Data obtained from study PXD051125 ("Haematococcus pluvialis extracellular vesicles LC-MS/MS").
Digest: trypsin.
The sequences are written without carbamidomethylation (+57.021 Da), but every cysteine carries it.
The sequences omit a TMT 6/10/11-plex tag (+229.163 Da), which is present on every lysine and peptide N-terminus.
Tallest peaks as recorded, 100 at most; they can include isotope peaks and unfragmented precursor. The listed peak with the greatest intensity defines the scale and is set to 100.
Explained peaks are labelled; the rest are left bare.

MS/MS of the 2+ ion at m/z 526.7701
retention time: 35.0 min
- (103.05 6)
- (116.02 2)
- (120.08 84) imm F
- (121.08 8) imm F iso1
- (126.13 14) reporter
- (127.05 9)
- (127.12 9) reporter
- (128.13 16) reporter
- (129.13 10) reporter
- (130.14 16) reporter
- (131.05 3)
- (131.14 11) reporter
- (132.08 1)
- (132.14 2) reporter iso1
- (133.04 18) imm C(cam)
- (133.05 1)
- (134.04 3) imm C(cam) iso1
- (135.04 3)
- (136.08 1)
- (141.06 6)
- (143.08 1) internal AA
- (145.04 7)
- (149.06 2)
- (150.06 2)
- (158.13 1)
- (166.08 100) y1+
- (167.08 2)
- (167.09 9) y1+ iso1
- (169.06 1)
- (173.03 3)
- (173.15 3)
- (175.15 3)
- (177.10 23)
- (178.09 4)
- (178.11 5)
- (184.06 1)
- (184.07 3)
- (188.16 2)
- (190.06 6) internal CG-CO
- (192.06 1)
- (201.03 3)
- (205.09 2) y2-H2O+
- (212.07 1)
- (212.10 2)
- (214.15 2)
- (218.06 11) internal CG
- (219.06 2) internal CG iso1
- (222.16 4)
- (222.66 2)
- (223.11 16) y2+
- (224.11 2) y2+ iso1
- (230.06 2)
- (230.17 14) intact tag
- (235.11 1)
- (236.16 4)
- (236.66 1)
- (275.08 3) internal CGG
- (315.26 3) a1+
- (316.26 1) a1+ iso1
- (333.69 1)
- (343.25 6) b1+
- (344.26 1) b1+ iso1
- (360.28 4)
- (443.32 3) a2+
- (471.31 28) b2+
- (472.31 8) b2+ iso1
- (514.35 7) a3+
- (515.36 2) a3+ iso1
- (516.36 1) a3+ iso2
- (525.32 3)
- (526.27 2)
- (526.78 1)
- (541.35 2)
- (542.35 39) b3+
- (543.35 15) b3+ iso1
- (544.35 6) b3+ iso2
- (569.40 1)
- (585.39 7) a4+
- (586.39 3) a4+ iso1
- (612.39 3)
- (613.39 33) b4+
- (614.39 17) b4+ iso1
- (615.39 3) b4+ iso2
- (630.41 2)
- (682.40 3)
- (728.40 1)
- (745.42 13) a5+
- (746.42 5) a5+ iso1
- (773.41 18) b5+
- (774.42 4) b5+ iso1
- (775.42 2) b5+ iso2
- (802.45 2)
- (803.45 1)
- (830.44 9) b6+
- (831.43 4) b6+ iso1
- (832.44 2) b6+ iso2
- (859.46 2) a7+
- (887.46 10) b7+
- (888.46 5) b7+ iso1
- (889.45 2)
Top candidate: LQAACGGF (prob. 99%)
Mods: only the fixed ones
Calculated mass: 1051.5324 Da
Mass error: -6.4 ppm
Explained intensity: 81%
Backbone bonds with an ion: 7 of 7
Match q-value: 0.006